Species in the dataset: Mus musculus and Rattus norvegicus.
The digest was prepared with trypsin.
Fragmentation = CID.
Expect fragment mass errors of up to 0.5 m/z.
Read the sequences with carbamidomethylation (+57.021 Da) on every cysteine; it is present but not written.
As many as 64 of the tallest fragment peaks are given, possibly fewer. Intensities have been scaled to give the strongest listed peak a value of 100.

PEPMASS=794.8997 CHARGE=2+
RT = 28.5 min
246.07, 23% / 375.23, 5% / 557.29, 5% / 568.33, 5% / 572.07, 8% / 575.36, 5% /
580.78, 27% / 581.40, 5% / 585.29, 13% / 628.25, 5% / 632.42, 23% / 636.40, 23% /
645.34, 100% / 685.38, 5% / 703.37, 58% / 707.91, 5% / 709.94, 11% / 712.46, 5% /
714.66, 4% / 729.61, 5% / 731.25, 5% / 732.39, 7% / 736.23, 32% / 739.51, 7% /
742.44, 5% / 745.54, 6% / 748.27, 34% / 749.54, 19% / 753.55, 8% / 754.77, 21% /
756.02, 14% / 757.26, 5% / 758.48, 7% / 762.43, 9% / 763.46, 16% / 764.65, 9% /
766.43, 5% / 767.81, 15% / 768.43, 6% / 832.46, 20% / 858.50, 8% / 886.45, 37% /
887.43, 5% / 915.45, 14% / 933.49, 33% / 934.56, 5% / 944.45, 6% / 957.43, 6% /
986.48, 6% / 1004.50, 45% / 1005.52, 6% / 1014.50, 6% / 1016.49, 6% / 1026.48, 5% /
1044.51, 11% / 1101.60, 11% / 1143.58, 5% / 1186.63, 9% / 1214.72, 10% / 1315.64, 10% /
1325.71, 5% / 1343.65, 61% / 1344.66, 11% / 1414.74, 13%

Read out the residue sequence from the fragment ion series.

The 2+ precursor ion, m/z 794.8997, has neutral mass 1587.785 Da.

y ladder (C-terminus first), start = water + proton (19.018):
y2 246.07: +227.05 = a gap, perhaps A + R, or K/Q + V, or L/I + N
y3 375.23: +129.16 = E
y5 575.36: +200.13 = a gap, perhaps A + E, or L/I + S, or T + V
y6 632.42: +57.06 = G
y7 703.37: +70.95 = A
y8 832.46: +129.09 = E
y9 933.49: +101.03 = T
y10 1004.50: +71.01 = A
Last y ion to MH+: 584.29 = an unassigned stretch

b ladder from the N-terminus, baseline proton = 1.007:
b ion 585.29: +584.28 = an unassigned stretch
b ion 886.45: +301.16 = a gap, perhaps D + W
b ion 957.43: +70.98 = A
b ion 1014.50: +57.07 = G
b ion 1101.60: +87.10 = S
b ion 1214.72: +113.12 = L/I
b ion 1343.65: +128.93 = E
b ion 1414.74: +71.09 = A
Final b -> MH+ less water: 156.04 = R

Result: <gap 584.28>ATEAGSLEAR, incomplete where a mass is shown. I and L are not distinguished.

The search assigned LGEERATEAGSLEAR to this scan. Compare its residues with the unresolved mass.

- LGEER: calculated 584.292, observed 584.28
The whole peptide comes to 1587.785 Da, against 1587.785 measured.

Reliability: near certain, 99%
Peak annotations: 246.07 = y2; 375.23 = y3; 575.36 = y5; 632.42 = y6; 703.37 = y7; 832.46 = y8; 933.49 = y9; 1004.50 = y10; 580.78 = y11++; 645.34 = y12++; 709.94 = y13++; 585.29 = b5; 886.45 = b8; 957.43 = b9; 1014.50 = b10; 1101.60 = b11; 1214.72 = b12; 1343.65 = b13; 1414.74 = b14; 707.91 = b14++; 685.38 = y7-H2O; 915.45 = y9-H2O; 1143.58 = y11-NH3; 636.40 = y12-H2O++; 568.33 = b5-NH3; 739.51 = b7-H2O; 1325.71 = b13-H2O; 858.50 = a8; 1186.63 = a12; 1315.64 = a13; 887.43 = b8 isotope; 934.56 = y9 isotope; 1005.52 = y10 isotope; 1344.66 = b13 isotope